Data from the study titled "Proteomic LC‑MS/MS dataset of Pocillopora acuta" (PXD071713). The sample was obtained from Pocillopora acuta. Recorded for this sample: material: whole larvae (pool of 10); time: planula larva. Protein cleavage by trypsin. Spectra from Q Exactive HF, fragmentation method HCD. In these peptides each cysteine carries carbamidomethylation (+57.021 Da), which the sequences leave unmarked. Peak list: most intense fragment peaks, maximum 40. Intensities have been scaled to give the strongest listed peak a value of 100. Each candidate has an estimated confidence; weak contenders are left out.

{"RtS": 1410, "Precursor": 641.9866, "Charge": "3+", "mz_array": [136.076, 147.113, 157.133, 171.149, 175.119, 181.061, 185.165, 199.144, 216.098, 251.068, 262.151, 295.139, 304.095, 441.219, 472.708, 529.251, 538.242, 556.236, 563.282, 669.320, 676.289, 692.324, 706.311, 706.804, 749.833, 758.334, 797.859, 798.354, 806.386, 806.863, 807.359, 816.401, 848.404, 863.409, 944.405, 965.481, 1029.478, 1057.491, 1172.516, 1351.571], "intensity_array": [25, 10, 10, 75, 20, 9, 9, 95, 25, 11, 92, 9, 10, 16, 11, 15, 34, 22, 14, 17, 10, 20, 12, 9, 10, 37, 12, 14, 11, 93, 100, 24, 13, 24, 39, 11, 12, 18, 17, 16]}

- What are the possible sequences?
  VVLPSQQDIHDESVDSR
Chance of being right: 99%

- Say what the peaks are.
  175.12 = y1 | 262.15 = y2 | 563.28 = y5 | 692.32 = y6 | 807.36 = y7 | 944.41 = y8 | 472.71 = y8^2 | 1057.49 = y9 | 529.25 = y9^2 | 1172.52 = y10 | 758.33 = y13^2 | 806.86 = y14^2 | 538.24 = y14^3 | 863.41 = y15^2 | 199.14 = b2 | 706.31 = y12-NH3^2 | 749.83 = y13-NH3^2 | 797.86 = y14-H2O^2 | 798.35 = y14-NH3^2 | 171.15 = a2 | 216.10 = int(SQ) | 556.24 = int(PSQQD) | 669.32 = int(PSQQDI)